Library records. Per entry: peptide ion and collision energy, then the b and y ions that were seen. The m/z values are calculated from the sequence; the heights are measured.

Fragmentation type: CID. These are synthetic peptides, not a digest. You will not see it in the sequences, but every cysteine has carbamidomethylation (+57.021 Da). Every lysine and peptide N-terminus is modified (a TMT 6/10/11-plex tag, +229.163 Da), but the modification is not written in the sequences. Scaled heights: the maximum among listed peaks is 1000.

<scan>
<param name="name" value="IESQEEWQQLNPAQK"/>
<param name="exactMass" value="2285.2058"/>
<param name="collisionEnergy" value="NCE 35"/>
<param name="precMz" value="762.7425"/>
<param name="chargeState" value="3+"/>
<x>672.424 786.467 945.473 376.276 735.899 1131.552 504.334 899.551 336.716 1259.611 671.377 816.430 393.737 575.371 687.387 800.420 578.338 1614.796 559.329 1027.610 1500.753 343.254 472.297 450.279 514.309 864.449 972.487 907.965 1387.669 1155.668</x>
<I>1000 620 360 340 290 260 200 170 150 130 120 120 110 100 90 80 70 70 60 60 60 50 50 40 40 40 40 30 30 20</I>
<ann>"y4" "y5" "b6" "y1" "y10^2" "b7" "y2" "y6" "y4^2" "b8" "y9^2" "b5" "y5^2" "y3" "b4" "y11^2" "y8^2" "b11" "b3" "y7" "b10" "b1" "b2" "y6^2" "y7^2" "y12^2" "y14^2" "y13^2" "b9" "y8"</ann>
</scan>

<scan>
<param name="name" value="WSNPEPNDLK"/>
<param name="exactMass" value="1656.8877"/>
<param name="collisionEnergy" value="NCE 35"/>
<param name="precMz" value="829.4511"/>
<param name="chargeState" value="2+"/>
<x>489.360 1169.542 1041.578 617.324 843.420 1242.653 416.250 503.282 376.276 1155.621 1282.627 714.377 604.387 944.525 1054.516 718.430 521.293 408.245 940.473</x>
<I>1000 900 850 680 510 290 250 210 200 150 120 70 60 60 40 30 20 10 10</I>
<ann>"y2" "b8" "y7" "b3" "b5" "y9" "b1" "b2" "y1" "y8" "b9" "b4" "y3" "y6" "b7" "y4" "y7^2" "y5^2" "b6"</ann>
</scan>

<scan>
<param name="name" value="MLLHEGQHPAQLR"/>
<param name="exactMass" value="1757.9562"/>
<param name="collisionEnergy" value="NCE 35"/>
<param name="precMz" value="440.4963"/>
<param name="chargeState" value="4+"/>
<x>588.313 292.679 587.379 584.352 518.270 416.262 391.535 487.299 519.784 362.723 392.545 427.244 453.749 425.238 474.295 586.800 361.211 429.230 491.261 455.755 1038.560 175.119 288.203 528.955 724.438 283.828 448.575 721.410 853.480</x>
<I>1000 920 330 290 270 250 230 230 190 180 150 130 110 100 100 100 80 50 50 40 40 30 30 30 30 20 20 20 10</I>
<ann>"b8^2" "y5^2" "b3" "y5" "y9^2" "y3" "y10^3" "y4" "b7^2" "b4^2" "b8^3" "b5^2" "y8^2" "y7^2" "b2" "y10^2" "b1" "y11^3" "b11^3" "b6^2" "b7" "y1" "y2" "b12^3" "b4" "y7^3" "b10^3" "y6" "b5"</ann>
</scan>

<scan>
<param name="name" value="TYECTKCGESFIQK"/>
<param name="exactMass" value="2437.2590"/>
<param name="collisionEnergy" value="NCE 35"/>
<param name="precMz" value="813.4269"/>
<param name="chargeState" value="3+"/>
<x>794.381 1054.531 967.973 504.334 783.354 908.479 851.519 911.431 777.939 623.324 1032.003 376.276 1037.583 701.349 764.487 837.897 617.418 331.218 1197.614 828.463 973.000 621.334 884.402 980.561 729.860 494.281 599.310 1934.939 490.784 1241.660 1458.712 1821.855 1554.871</x>
<I>1000 490 430 380 370 370 350 350 310 290 280 270 220 210 210 200 180 160 150 120 120 110 90 90 70 60 60 50 20 20 20 20 10</I>
<ann>"b9^2" "y13^2" "b12^2" "y2" "b4" "y11^2" "y5" "b11^2" "y9^2" "b3" "b13^2" "y1" "y7" "b7^2" "y4" "b10^2" "y3" "b1" "y8" "y10^2" "y12^2" "b6^2" "b5" "y6" "b8^2" "b2" "y8^2" "b12" "y6^2" "b6" "b8" "b11" "y9"</ann>
</scan>

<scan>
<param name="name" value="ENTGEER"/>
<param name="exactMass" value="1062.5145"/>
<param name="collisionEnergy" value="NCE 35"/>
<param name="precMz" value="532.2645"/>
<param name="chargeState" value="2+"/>
<x>760.367 304.162 889.410 175.119 631.325 705.316 359.213 473.256 574.303 591.273 490.226</x>
<I>1000 630 280 140 110 100 80 70 70 40 20</I>
<ann>"b5" "y2" "b6" "y1" "b4" "y6" "b1" "b2" "b3" "y5" "y4"</ann>
</scan>

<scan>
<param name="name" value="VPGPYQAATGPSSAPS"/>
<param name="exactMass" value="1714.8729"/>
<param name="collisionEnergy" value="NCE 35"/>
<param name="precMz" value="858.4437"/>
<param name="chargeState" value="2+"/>
<x>1513.785 329.239 1114.609 1387.649 1013.562 703.326 1171.631 942.525 602.278 545.257 1442.748 483.313 743.429 871.488 774.363 274.140 1355.716</x>
<I>1000 800 800 800 640 600 400 280 240 200 200 160 160 160 120 40 40</I>
<ann>"b14" "b1" "b9" "y15" "b8" "y8" "b10" "b7" "y7" "y6" "b13" "b3" "b5" "b6" "y9" "y3" "b12"</ann>
</scan>

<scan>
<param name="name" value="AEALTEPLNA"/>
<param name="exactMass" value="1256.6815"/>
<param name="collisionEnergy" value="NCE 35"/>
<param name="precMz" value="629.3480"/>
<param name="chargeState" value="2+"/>
<x>844.461 414.235 1054.598 614.371 715.419 204.098 543.277 501.287 644.325</x>
<I>1000 560 130 90 80 40 40 20 20</I>
<ann>"b6" "y4" "b8" "b4" "b5" "y2" "y5" "b3" "y6"</ann>
</scan>

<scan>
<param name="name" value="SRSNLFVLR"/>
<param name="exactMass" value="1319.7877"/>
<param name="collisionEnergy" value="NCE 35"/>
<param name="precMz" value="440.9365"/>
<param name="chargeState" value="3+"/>
<x>517.303 467.769 573.845 534.340 387.271 175.119 502.804 288.203 560.335 237.155 337.693 647.424 394.235 324.216 1033.599 934.531 848.499 280.671 761.467 267.674 317.202 424.753 473.303 787.462</x>
<I>1000 720 690 590 500 350 200 160 150 140 130 100 90 80 80 60 50 40 40 30 30 30 20 20</I>
<ann>"b7^2" "b6^2" "b8^2" "y4" "y3" "y1" "y8^2" "y2" "b3" "b2^2" "b4^2" "y5" "b5^2" "y5^2" "b7" "b6" "y7" "b3^2" "y6" "y4^2" "b1" "y7^2" "b2" "b5"</ann>
</scan>

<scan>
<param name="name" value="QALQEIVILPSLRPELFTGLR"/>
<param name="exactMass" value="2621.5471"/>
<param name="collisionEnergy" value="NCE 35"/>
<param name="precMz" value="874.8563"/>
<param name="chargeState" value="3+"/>
<x>1133.170 912.535 799.451 1041.109 1097.651 1224.725 856.017 932.520 1011.604 846.024 977.080 959.072 542.350 1124.688 706.425 358.229 429.266 670.409 806.483 1168.183 693.399 749.941 1237.772 1089.148 1139.672 601.356 1088.621 1385.790 644.872 345.224 593.341 1498.874 835.467 1534.941 1334.824</x>
<I>1000 725 561 483 472 396 352 352 308 297 297 286 275 253 231 220 198 198 198 176 132 121 121 77 66 55 55 55 44 33 33 33 22 22 11</I>
<ann>"y20^2" "b6" "b5" "y18^2" "y19^2" "b20^2" "y15^2" "y8" "b7" "b13^2" "y17^2" "b15^2" "b3" "b8" "y6" "b1" "b2" "b4" "y14^2" "b19^2" "y12^2" "y13^2" "b9" "b17^2" "b18^2" "y10^2" "y9" "y12" "y11^2" "y3" "y5" "y13" "y7" "b12" "b10"</ann>
</scan>

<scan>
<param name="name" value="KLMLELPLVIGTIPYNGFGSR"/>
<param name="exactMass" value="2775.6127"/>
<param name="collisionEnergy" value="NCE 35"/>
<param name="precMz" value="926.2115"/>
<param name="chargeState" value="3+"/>
<x>897.421 805.030 748.488 884.065 593.885 1168.575 698.954 833.541 1186.763 1281.659 537.343 1111.553 1010.505 523.262 795.936 800.369 852.478 1301.758 472.822 641.333 642.412 940.607 1073.679 1590.864 584.791 637.305 831.553 1070.665 1495.969 400.688 690.867 989.133 1380.727 1396.900 1609.053 416.280 505.756 700.512 747.409 944.637 1039.061 1095.603 1127.686 1156.197 1229.731 1283.816 319.172 556.280 587.428 1703.948</x>
<I>1000 822 567 411 300 300 267 267 211 200 156 156 122 100 100 89 89 89 78 78 67 67 56 56 44 44 44 44 44 33 33 33 33 33 33 22 22 22 22 22 22 22 22 22 22 22 11 11 11 11</I>
<ann>"y8" "b10^2" "b9^2" "b12^2" "b6^2" "y11" "b8^2" "b11^2" "b6" "y12" "b5^2" "y10" "y9" "y5" "y15^2" "y7" "y16^2" "b20^2" "b4^2" "y12^2" "b7^2" "b13^2" "b5" "y15" "y11^2" "y6" "b3" "b15^2" "b9" "y7^2" "y13^2" "b14^2" "y13" "b8" "b10" "b3^2" "y9^2" "b2" "y14^2" "b4" "y19^2" "y20^2" "b16^2" "b17^2" "b18^2" "b7" "y3" "y10^2" "b1" "y16"</ann>
</scan>